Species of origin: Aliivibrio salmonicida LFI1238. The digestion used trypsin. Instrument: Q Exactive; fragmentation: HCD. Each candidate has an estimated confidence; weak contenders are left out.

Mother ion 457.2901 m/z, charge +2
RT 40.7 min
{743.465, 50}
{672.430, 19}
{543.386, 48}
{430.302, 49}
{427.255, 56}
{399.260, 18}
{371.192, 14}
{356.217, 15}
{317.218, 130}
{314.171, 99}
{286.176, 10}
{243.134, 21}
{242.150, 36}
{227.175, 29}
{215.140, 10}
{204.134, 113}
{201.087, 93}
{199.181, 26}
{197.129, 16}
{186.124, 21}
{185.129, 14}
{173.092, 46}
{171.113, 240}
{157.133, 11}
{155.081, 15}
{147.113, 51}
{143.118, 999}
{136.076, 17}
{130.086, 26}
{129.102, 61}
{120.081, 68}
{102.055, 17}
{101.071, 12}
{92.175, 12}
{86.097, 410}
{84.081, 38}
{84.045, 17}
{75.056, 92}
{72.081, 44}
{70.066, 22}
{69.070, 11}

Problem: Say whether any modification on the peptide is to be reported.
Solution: Nope.

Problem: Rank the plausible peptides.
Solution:
1) GIAEIILGK, probability 0.99

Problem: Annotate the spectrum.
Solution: 84.045 -> imm(E-H2O) | 84.081 -> imm(K-NH3) | 86.097 -> imm(L/I) | 102.055 -> imm(E) | 129.102 -> y1-H2O | 130.086 -> y1-NH3 | 143.118 -> a2 | 147.113 -> y1 | 157.133 -> IA-CO internal | 171.113 -> b2 | 173.092 -> AE-CO internal | 185.129 -> IA internal | 186.124 -> y2-H2O | 199.181 -> II-CO internal | 201.087 -> AE internal | 204.134 -> y2 | 215.140 -> EI-CO internal | 227.175 -> II internal | 242.150 -> b3 | 243.134 -> EI internal | 314.171 -> IAE internal | 317.218 -> y3 | 356.217 -> EII internal | 371.192 -> b4 | 427.255 -> IAEI internal | 430.302 -> y4 | 543.386 -> y5 | 672.430 -> y6 | 743.465 -> y7

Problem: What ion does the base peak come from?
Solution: m/z 143.118 is labelled a2, which refers to the first 2 residues (GI), charge 1+, minus CO.

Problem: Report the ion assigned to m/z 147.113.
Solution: m/z: 147.113 | Ion: y1 | Description: the last residue (K), charge 1+

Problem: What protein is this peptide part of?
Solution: Replicative DNA helicase (dnaB, B6ELK5), residues 426 to 434.